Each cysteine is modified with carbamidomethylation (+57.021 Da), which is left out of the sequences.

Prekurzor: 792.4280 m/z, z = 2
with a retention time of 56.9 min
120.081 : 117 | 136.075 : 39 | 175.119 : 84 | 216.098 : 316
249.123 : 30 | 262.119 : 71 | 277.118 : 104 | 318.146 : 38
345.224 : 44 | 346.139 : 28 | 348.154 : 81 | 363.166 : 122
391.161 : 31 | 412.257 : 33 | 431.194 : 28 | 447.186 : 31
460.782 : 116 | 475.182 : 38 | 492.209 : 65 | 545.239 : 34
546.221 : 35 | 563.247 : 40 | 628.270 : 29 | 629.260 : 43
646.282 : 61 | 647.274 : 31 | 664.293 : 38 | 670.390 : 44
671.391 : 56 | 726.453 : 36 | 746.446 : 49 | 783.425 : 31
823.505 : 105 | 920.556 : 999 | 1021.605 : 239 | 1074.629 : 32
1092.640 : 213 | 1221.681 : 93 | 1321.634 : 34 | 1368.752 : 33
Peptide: TNFEATPPPILIDR
Confidence: 99%
Modifications: none
Matched intensity: 88%
Backbone bonds with an ion: 8 of 13
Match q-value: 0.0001
Organism: Psylliodes chrysocephalus
Neutral mass: 1582.841 Da
Marked peaks:
| m/z | ion |
|---|---|
| 120.081 | imm F |
| 175.119 | y1 |
| 216.098 | b2 |
| 249.123 | internal-FE-CO |
| 262.119 | internal-NF |
| 277.118 | internal-FE |
| 346.139 | b3-NH3 |
| 348.154 | internal-FEA |
| 363.166 | b3 |
| 391.161 | internal-NFE |
| 412.257 | y7++ |
| 460.782 | y8++ |
| 475.182 | b4-NH3 |
| 492.209 | b4 |
| 545.239 | b5-H2O |
| 546.221 | b5-NH3 |
| 563.247 | b5 |
| 646.282 | b6-H2O |
| 647.274 | b6-NH3 |
| 664.293 | b6 |
| 726.453 | y6 |
| 783.425 | parent-H2O++ |
| 823.505 | y7 |
| 920.556 | y8 |
| 1021.605 | y9 |
| 1074.629 | y10-H2O |
| 1092.640 | y10 |
| 1221.681 | y11 |
| 1368.752 | y12 |

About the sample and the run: Species sampled: Psylliodes chrysocephalus. Sample conditions: material: whole body, adult females (pool of 4). Digestion of the proteins employed trypsin. Spectra were recorded on Q Exactive using HCD fragmentation.